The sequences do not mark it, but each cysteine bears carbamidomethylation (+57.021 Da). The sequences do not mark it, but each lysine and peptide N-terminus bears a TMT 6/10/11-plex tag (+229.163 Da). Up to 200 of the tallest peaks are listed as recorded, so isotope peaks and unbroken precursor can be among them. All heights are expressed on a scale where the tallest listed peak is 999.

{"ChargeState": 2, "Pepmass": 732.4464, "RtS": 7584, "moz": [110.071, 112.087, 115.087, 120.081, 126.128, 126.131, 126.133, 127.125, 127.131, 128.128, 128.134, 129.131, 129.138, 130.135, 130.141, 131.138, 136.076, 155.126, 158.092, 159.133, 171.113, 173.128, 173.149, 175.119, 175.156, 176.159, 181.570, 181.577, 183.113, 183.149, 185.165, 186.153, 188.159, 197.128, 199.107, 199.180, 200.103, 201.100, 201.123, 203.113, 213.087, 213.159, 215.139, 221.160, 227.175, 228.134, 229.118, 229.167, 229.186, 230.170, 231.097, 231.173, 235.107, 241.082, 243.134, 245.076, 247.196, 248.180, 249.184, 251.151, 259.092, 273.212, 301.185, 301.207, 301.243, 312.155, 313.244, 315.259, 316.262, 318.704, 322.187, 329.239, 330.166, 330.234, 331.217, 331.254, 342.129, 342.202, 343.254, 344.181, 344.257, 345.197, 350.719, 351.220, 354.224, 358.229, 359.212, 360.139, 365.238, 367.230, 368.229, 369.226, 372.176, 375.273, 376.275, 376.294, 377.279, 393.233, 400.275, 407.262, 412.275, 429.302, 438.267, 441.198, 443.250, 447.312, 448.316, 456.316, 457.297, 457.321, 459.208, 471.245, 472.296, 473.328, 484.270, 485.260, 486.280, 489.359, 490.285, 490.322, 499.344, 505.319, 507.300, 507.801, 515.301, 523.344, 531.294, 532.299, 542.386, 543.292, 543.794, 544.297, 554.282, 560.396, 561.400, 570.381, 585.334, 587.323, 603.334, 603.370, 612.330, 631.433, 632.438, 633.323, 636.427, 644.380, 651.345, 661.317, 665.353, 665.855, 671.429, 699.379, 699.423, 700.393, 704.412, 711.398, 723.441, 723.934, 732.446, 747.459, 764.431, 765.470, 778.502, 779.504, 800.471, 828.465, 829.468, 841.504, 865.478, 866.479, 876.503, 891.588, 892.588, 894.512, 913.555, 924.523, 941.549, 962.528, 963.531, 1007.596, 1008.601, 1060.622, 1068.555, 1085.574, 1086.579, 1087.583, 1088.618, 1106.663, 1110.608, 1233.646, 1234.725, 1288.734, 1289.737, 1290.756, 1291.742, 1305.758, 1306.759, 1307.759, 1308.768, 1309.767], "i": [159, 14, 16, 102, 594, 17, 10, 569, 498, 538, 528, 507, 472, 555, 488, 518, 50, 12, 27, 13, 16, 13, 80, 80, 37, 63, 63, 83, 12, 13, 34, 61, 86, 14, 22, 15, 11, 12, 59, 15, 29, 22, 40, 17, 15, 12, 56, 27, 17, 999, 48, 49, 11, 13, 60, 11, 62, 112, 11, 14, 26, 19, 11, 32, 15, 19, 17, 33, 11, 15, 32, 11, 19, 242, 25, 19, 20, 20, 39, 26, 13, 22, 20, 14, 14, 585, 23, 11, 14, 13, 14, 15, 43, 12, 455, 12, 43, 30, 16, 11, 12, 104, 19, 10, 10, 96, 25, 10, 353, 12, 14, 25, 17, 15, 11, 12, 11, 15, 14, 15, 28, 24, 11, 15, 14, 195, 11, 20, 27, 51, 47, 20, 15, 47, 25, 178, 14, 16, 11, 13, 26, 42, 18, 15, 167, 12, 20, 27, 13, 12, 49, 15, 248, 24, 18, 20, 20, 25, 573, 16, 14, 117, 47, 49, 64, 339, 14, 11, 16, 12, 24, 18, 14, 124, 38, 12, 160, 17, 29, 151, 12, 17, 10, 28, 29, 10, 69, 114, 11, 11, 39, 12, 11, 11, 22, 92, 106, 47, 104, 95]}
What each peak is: 120.081 [imm F], 126.128 [reporter], 126.131 [reporter], 126.133 [reporter], 127.125 [reporter], 127.131 [reporter], 128.128 [reporter], 128.134 [reporter], 129.131 [reporter], 129.138 [reporter], 130.135 [reporter], 130.141 [reporter], 131.138 [reporter], 185.165 [internal VL-CO], 213.159 [internal VL], 215.139 [internal LE-CO], 230.170 [cleaved tag], 231.097 [internal EE-CO], 231.173 [cleaved tag isotope], 241.082 [internal EE-H2O], 243.134 [internal LE], 259.092 [internal EE], 330.234 [a(1)], 342.202 [internal VLE], 358.229 [b(1)], 372.176 [internal LEE], 376.275 [y(1)], 377.279 [y(1) isotope], 429.302 [a(2)], 457.297 [b(2)], 471.245 [internal VLEE], 485.260 [internal LEEL], 523.344 [y(2)], 542.386 [a(3)], 570.381 [b(3)], 636.427 [y(3)], 671.429 [a(4)], 699.423 [b(4)], 723.441 [parent-H2O++], 723.934 [parent-NH3++], 732.446 [parent++], 747.459 [y(4)-H2O], 765.470 [y(4)], 800.471 [a(5)], 828.465 [b(5)], 829.468 [b(5) isotope], 876.503 [y(5)-H2O], 894.512 [y(5)], 913.555 [a(6)], 924.523 [b(6)-NH3], 941.549 [b(6)], 1007.596 [y(6)], 1008.601 [y(6) isotope], 1060.622 [a(7)], 1088.618 [b(7)], 1106.663 [y(7)]
Best match: QVLEELFK
Match confidence: secure
Mods: only the fixed ones; Chemical formula: C63[13C]8H116N12[15N]2O18; Share of listed intensity explained: 75%; Bond coverage: 7 of 7; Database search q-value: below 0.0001; From protein: WD repeat and FYVE domain-containing protein 3 (Wdfy3, Q6VNB8); Location: 2212-2219; Organism: Mus musculus; Stretches of unproven order: none

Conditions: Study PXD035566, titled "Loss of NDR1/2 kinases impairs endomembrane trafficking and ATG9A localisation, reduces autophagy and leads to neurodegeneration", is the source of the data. The sample analysed here came from Mus musculus. Recorded for this sample: strain: C57BL/6J background; material: hippocampus; time: postnatal day 20; extract: total proteome (phospho-enrichment flow-through), high-pH reversed-phase fraction; tmt mix: 5 control and 5 Ndr1/2 double knockout hippocampi; fraction: high-pH fraction 4. Digestion protease: trypsin. The fragmentation method was HCD, and the measurements were made on Orbitrap Eclipse.